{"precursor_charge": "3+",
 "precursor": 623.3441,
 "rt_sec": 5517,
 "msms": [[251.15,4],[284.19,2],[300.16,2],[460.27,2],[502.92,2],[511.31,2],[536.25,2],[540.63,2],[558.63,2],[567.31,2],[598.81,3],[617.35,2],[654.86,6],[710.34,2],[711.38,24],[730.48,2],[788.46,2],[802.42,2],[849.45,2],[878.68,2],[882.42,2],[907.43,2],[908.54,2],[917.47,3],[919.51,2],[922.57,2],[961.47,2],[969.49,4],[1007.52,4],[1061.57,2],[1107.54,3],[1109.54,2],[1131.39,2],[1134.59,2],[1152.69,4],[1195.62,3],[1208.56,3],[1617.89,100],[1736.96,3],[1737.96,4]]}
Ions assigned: b2 (251.15); y3 (460.27); SYER internal (536.25); prec-18(3+) (617.35); y11(2+) (654.86); y5 (710.34); y12(2+) (711.38); y7-17 (907.43); y9-17 (1107.54); y10 (1195.62); y14 (1617.89); y15-18 (1736.96); y15-17 (1737.96)
Match: LHPVILASIVDSYERR - highly likely, 90%
Modifications: none
Molecular formula: C84H138N24O24
Calculated mass: 1867.0316 Da
Precursor error: -11.3 ppm
Matched intensity: 72%
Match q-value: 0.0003
Protein match: Eukaryotic translation initiation factor 3 subunit F (EIF3F, O00303)
Species: Homo sapiens
Measured neutral mass: 1867.010 Da

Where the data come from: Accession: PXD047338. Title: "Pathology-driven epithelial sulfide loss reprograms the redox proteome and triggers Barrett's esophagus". The biological material was derived from Homo sapiens. Sample conditions: material: esophageal biopsy. The protease here was trypsin. Spectrometer: timsTOF Pro 2.